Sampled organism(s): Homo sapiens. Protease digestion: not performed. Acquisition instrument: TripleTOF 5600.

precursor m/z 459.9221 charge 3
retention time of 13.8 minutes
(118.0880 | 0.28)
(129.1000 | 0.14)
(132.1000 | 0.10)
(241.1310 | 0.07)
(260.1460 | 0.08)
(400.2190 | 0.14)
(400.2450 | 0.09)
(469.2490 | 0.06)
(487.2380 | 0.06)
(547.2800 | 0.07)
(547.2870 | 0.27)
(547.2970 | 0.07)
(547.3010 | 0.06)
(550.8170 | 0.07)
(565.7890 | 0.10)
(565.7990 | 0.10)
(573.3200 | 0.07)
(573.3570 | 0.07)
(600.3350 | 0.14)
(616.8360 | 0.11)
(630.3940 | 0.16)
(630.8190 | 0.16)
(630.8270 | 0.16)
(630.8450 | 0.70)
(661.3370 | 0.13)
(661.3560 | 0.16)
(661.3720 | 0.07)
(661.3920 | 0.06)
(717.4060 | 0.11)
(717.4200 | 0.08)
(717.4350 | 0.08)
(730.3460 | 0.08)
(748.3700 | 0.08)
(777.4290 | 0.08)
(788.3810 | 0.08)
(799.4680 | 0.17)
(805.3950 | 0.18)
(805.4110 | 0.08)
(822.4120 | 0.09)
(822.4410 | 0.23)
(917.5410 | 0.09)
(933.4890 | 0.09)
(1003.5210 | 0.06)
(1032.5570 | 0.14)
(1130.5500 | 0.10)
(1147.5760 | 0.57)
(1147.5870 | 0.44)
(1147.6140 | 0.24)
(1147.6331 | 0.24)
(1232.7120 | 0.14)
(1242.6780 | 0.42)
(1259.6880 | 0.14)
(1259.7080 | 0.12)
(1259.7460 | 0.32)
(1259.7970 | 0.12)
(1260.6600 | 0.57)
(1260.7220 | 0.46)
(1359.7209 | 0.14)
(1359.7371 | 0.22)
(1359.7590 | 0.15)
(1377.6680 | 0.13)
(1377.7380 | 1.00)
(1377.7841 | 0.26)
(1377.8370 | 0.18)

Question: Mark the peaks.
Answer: y(1) (118.0880) | b(2)-NH3 (241.1310) | b(4) (400.2190) | b(5) (547.2970) | b(11)-NH3++ (565.7890) | y(5) (573.3570) | y(6) (630.3940) | b(12)++ (630.8450) | b(6) (661.3370) | y(7) (717.4200) | b(7)-H2O (730.3460) | b(7) (748.3700) | b(8)-NH3 (788.3810) | b(8) (805.3950) | b(9) (933.4890) | b(10) (1032.5570) | b(11)-NH3 (1130.5500) | b(11) (1147.5870) | b(12)-H2O (1242.6780) | y(12)-NH3 (1259.6880) | b(12) (1260.6600) | parent (1377.7380)

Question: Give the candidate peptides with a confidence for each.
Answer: TRAAFNSGKVDIV
Match confidence: confident, 99%
Other possibilities: -